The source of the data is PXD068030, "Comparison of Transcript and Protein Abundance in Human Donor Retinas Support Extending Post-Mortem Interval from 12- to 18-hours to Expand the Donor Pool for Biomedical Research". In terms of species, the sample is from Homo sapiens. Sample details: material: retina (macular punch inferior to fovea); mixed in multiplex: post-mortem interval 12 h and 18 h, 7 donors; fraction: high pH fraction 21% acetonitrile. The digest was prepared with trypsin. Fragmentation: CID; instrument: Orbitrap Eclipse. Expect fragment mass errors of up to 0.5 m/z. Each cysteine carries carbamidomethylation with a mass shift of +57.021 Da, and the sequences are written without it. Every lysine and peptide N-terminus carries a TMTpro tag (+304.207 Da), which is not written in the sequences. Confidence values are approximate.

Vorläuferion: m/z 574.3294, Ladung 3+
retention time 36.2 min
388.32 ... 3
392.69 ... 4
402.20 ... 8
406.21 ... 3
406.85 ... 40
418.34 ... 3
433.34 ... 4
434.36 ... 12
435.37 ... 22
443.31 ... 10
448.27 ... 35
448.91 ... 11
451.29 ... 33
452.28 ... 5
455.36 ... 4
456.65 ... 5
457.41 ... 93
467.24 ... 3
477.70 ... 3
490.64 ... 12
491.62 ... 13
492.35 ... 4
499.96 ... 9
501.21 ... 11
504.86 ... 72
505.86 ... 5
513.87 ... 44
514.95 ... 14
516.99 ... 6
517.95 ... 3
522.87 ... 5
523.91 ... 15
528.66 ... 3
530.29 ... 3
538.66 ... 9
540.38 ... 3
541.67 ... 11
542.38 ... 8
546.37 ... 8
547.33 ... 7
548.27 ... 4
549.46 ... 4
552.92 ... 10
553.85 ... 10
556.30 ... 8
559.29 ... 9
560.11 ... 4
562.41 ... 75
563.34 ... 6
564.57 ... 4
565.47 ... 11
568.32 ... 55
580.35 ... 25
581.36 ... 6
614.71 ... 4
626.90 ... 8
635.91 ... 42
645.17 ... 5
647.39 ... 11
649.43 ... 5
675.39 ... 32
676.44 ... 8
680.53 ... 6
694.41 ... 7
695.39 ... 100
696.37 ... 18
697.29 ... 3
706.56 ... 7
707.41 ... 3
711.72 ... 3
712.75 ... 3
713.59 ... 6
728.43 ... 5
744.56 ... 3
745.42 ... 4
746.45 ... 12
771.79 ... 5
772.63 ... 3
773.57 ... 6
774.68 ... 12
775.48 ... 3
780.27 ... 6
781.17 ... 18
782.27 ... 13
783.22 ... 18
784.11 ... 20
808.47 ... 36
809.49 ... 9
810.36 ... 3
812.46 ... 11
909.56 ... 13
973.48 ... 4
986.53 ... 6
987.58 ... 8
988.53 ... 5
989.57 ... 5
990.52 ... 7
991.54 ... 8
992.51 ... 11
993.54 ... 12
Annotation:
y1: 451.29
y2: 580.35
y3: 695.39
y4: 808.47
y5: 909.56
y6 2+: 523.91
b2: 546.37
b3: 675.39
b4: 812.46
b4 2+: 406.85
b5 2+: 457.41
b6 2+: 513.87
b8 2+: 635.91
b5-H2O 2+: 448.27
b6-H2O 2+: 504.86
a3: 647.39
parent-H2O 3+: 568.32
y1 isotope: 452.28
y2 isotope: 581.36
b3 isotope: 676.44
y3 isotope: 696.37
y4 isotope: 809.49
Suggested sequence: QIEHTLN[+0.9840]EK
Chance of being right: 0.98
Close rivals: none close
PTMs: deamidation on N7
Molecular formula: C63[13C]14H127N15[15N]4O24
Backbone bonds with an ion: 7 of 8
Neutral mass: 1719.966 Da